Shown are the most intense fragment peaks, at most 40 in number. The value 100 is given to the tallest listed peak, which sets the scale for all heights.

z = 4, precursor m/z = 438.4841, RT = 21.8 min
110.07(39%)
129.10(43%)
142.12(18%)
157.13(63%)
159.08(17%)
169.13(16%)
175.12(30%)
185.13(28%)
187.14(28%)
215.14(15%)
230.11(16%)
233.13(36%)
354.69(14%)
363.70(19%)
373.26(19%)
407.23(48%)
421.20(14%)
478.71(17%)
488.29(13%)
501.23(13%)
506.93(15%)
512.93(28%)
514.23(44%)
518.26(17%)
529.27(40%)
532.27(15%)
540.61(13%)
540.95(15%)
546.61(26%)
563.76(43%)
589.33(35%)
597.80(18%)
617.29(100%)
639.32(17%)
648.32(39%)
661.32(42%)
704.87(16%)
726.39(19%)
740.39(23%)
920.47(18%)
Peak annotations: 175.12 [y1 +R], 373.26 [y3 +VV], 488.29 [y4 +D], 589.33 [y5 +T], 726.39 [y6 +H], 363.70 [y6++], 920.47 [y8 +GH], 529.27 [y9++ +H], 597.80 [y10++ +H], 648.32 [y11++ +T], 704.87 [y12++ +I], 740.39 [y13++ +A], 512.93 [y14+++ +G], 546.61 [y15+++ +T], 215.14 [b2 +LT], 354.69 [y6-H2O++], 639.32 [y11-H2O++], 407.23 [b8-H2O++], 187.14 [a2], 157.13 [internal AI-CO], 159.08 [internal TG], 185.13 [internal AI], 230.11 [internal TGA], 110.07 [imm H]
Peptide matches: {"LTGAITHHGHHTDVVR": "99%"}
Elemental formula: C75H119N27O22 | Calculated monoisotopic mass: 1749.9023 Da | Cleavages seen: 13 of 15 | Source protein: Armadillo repeat-containing protein 6 (ARMC6, Q6NXE6) | Position in protein: 225-240 | Protein's organism: Homo sapiens | Neutral mass: 1749.907 Da | Order not fixed by the main ion series: G9-H10

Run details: In terms of species, the sample is from Homo sapiens. Ion dissociation was performed by HCD.